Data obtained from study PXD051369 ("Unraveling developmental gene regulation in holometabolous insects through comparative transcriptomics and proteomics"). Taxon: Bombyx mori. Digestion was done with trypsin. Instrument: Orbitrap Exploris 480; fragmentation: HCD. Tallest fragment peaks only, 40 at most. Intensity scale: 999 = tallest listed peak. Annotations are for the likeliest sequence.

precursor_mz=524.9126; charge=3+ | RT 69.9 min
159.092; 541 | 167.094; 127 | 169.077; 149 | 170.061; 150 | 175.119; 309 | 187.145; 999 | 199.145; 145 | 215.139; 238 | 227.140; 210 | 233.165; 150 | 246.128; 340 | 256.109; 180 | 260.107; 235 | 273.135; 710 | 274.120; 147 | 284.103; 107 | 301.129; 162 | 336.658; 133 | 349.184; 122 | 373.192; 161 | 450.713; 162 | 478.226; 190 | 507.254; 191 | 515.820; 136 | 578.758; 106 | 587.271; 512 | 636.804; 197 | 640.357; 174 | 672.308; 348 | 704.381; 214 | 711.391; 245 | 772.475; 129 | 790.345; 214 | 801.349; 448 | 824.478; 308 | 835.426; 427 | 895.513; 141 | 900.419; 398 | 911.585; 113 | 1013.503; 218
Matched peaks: y(1) = 175.12, y(3) = 349.18, y(4) = 478.23, y(5) = 672.31, y(5)^2 = 336.66, y(6) = 801.35, y(7) = 900.42, y(7)^2 = 450.71, y(8) = 1013.50, y(8)^2 = 507.25, y(9)^2 = 587.27, y(10)^2 = 636.80, b(2) = 301.13, y(9)-NH3^2 = 578.76, b(2)-NH3 = 284.10, a(2) = 273.14, internal-C[Carbamidomethyl]L-CO = 246.13, internal-VC[Carbamidomethyl] = 260.11, internal-C[Carbamidomethyl]L = 274.12, internal-VC[Carbamidomethyl]L = 373.19, imm(W) = 159.09
Best match: NWVC[Carbamidomethyl]LVEH[Carbamidomethyl]ESSR
Posterior probability: 90%
Calculated monoisotopic mass: 1571.7151 Da; Cleavages seen: 9 of 11; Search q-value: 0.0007; Organism: Bombyx mori; Precursor neutral mass: 1571.716 Da; Order not fixed by the main ion series: N1-W2